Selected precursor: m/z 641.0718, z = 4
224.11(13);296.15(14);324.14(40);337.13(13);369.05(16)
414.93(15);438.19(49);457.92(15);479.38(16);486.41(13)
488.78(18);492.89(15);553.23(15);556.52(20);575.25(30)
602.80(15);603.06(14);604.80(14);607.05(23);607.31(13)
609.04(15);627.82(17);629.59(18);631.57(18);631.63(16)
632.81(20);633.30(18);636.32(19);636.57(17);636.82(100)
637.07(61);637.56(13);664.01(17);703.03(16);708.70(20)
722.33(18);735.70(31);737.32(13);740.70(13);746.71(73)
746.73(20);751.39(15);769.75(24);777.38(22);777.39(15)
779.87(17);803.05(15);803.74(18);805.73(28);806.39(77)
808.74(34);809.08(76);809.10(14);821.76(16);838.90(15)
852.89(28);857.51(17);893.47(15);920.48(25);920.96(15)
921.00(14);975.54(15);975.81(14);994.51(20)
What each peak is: 296.15 -> a2 | 324.14 -> b2 | 438.19 -> b3 | 575.25 -> b4 | 636.57 -> parent-H2O^4+ | 636.82 -> parent-NH3^4+ | 637.07 -> parent-NH3^4+ M+1 | 708.70 -> y19^3+ | 737.32 -> b13^2+ | 746.71 -> y20^3+ | 805.73 -> b21^3+ | 808.74 -> y21^3+ | 809.08 -> y21^3+ M+1 | 920.48 -> y17^2+ | 975.54 -> y8
Assignment: HWNHFGSGYRGSSLNIMRNLSK
Reliability: 0.90
Also possible: -
Mods: none
Elemental formula: C112H169N37O31S
Calculated monoisotopic mass: 2560.2506 Da
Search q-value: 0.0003
From protein: Ketosamine-3-kinase (Fn3krp, Q8K274)
Residues: 288-309

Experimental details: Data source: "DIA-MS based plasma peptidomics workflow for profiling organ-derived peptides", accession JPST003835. Sample species: Mus musculus. Was there a digestion step? No, the peptides were measured without protease treatment. Which instrument? timsTOF HT.